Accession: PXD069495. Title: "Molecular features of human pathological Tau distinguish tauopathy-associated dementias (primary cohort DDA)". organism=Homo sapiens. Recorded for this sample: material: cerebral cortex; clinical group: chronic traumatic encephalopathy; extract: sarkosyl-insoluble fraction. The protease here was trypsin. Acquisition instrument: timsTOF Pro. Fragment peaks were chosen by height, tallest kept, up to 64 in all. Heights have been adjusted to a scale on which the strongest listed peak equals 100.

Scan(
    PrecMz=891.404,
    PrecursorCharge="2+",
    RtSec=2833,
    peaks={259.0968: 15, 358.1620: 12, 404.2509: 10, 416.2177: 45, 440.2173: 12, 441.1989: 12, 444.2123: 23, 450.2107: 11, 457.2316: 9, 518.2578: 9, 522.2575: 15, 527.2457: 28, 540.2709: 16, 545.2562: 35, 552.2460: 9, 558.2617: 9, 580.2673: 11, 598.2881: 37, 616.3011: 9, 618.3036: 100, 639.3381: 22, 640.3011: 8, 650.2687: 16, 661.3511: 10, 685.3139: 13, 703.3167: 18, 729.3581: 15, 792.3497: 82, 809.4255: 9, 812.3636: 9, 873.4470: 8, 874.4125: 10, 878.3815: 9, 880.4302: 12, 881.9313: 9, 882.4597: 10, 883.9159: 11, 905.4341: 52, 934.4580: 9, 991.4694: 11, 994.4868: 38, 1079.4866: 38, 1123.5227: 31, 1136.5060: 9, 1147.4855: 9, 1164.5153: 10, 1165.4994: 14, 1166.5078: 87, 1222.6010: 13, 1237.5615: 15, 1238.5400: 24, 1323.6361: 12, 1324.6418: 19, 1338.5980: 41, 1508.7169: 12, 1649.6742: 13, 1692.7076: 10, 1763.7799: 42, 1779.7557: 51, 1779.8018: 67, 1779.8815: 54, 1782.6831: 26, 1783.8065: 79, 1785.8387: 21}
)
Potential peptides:
1) SADGLTASC[+71.0371]LC[+71.0371]PATC[+71.0371]R (prob. 99%)
PTMs: propionamide on C9, propionamide on C11 and propionamide on C15
Monoisotopic mass: 1780.7906 Da
Share of listed intensity explained: 45%
Bonds covered: 10 of 15
Species: Homo sapiens
Observed mass: 1780.793 Da
Residues the ladder does not order: S1-A2, G4-L5, P12-A13, T14-R16
Peak labels:
416.2177 a5
444.2123 b5
450.2107 y3
527.2457 b6-H2O
545.2562 b6
598.2881 b7-H2O
616.3011 b7
618.3036 y5
685.3139 b8-H2O
703.3167 b8
792.3497 y6
812.3636 y14²⁺
905.4341 y7
1079.4866 y8
1136.5060 a11
1164.5153 b11
1166.5078 y9
1237.5615 y10
1338.5980 y11
1508.7169 y13